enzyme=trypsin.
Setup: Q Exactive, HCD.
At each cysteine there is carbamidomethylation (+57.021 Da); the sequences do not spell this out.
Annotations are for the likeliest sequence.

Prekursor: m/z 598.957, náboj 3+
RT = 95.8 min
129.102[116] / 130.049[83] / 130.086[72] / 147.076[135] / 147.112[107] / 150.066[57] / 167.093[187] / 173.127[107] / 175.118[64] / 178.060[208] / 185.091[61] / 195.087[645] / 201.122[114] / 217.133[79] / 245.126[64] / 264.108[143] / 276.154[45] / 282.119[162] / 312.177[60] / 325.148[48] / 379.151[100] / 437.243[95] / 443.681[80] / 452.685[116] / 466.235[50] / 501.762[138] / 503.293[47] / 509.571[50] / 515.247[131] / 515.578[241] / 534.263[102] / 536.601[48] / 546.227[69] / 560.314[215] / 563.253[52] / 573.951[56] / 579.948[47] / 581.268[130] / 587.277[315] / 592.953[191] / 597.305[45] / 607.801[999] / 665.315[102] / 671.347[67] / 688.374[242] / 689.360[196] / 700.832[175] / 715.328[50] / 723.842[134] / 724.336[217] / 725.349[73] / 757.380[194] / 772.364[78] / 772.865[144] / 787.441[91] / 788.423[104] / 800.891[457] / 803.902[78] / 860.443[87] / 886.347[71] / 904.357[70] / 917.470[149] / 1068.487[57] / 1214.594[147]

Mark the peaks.
129.10 → y1-H2O
130.09 → y1-NH3
147.11 → y1
167.09 → a2
173.13 → internal SL-CO
195.09 → b2
201.12 → internal SL
264.11 → b3-H2O
276.15 → y2
282.12 → b3
437.24 → y7^2+
466.24 → b5
501.76 → y8^2+
515.25 → y4-H2O
534.26 → y14^3+
563.25 → b6-H2O
579.95 → y15^3+
581.27 → b6
592.95 → precursor-H2O^3+
607.80 → y10^2+
665.32 → y11^2+
700.83 → y12^2+
757.38 → y13^2+
800.89 → y14^2+
1214.59 → y10

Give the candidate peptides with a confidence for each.
GHSLADPDELRAEQEK
Chance of being right: 0.99
Next best: -